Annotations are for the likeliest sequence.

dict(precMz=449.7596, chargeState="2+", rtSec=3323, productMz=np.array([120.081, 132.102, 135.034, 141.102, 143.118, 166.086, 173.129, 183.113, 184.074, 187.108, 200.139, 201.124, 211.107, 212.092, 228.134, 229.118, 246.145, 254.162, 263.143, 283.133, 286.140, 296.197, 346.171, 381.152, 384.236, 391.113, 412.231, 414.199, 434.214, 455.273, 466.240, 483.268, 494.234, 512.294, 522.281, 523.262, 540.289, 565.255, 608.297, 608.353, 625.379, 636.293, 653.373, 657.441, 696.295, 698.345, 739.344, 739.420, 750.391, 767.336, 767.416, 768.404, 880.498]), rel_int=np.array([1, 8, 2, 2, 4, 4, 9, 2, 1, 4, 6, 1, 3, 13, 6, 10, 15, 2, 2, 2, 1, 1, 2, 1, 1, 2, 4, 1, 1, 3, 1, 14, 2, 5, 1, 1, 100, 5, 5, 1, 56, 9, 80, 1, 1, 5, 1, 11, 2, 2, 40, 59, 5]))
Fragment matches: [(132.102, "y1+ +L"), (246.145, "y2+ +N"), (254.162, "b2+ +RP"), (412.231, "b4+ +SA"), (483.268, "b5+ +A"), (540.289, "b6+ +G"), (653.373, "b7+ +I"), (767.416, "b8+ +N"), (228.134, "y2-H2O+"), (229.118, "y2-NH3+"), (466.240, "b5-NH3+"), (522.281, "b6-H2O+"), (523.262, "b6-NH3+"), (750.391, "b8-NH3+"), (384.236, "a4+"), (455.273, "a5+"), (512.294, "a6+"), (625.379, "a7+"), (739.420, "a8+")]
Proposed peptide: RPSAAGINL
Probability correct: 99%
Mods: none | Molecular formula: C38H67N13O12 | Theoretical neutral mass: 897.5032 Da | Intensity explained: 69% | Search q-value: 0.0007 | From protein: ATP-dependent RNA helicase A (DHX9, Q08211) | Residues: 1140-1148 | Measured neutral mass: 897.505 Da

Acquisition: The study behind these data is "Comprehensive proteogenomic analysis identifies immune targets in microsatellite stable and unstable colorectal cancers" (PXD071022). The material is from Homo sapiens. The sample: material: primary tumor tissue (colon); clinical group: colorectal adenocarcinoma; extract: HLA class I peptides (W6/32 immunoprecipitation). No enzymatic digestion preceded the measurement of these peptides. MS used: Orbitrap Ascend.